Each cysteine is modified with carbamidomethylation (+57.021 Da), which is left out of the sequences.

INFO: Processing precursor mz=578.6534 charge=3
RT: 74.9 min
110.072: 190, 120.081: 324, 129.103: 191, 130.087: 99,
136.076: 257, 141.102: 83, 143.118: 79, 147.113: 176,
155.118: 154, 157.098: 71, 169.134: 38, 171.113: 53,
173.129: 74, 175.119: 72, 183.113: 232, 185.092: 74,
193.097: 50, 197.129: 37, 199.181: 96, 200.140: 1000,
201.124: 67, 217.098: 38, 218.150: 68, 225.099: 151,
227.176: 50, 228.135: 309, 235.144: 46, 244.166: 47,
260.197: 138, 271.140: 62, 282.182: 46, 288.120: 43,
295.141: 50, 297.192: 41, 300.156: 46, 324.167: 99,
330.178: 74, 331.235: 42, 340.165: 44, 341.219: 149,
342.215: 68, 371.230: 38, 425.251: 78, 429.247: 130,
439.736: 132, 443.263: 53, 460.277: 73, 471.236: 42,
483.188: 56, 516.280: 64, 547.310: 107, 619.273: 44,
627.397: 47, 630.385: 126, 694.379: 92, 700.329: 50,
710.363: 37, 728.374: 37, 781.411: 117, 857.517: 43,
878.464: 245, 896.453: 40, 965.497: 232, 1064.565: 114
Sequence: NLLSK[+114.0429]VSPSFSAELK
ID confidence: firm
Modifications: a diglycine remnant of ubiquitin on K5
Chemical formula: C77H128N20O25
Theoretical neutral mass: 1732.9359 Da
Precursor mass error: +1.4 ppm
Intensity explained: 68%
Bond coverage: 11 of 14
Protein: Origin recognition complex subunit 2 (ORC2, Q13416)
Taxon: Homo sapiens
Neutral mass: 1732.938 Da
Order taken from the database: N1-L2, S4-K5, A12-E13
Matched peaks:
200.140: a2
120.081: imm(F)
228.135: b2
878.464: y8
183.113: internal LS-H2O
965.497: y9
129.103: y1-H2O
147.113: y1
341.219: b3
260.197: y2
439.736: y8^2
429.247: internal SK[+114.0429]V
781.411: y7
1064.565: y10
547.310: y5
130.087: y1-NH3
199.181: internal LL-CO
694.379: y6
425.251: internal LSK[+114.0429]-H2O
173.129: internal LS-CO
185.092: internal SP
330.178: internal SK[+114.0429]
460.277: y4
157.098: internal SP-CO
342.215: internal K[+114.0429]V
201.124: internal LS
516.280: internal SK[+114.0429]VS
443.263: internal LSK[+114.0429]
227.176: internal LL
619.273: internal PSFSAE
288.120: internal SAE
371.230: y3-H2O

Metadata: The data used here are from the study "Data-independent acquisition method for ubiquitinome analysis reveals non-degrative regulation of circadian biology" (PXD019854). The biological source of the sample is Homo sapiens. The sample: strain: U2OS; material: cells; treatment: MG132 (proteasome inhibitor); dose: 10 µM; time: 4 h; medium: DMEM with 10% fetal bovine serum; extract: diGly (K-ε-GG) antibody enrichment; fraction: pool P1. Protease: trypsin. Mass spectrometer Q Exactive, fragmentation HCD.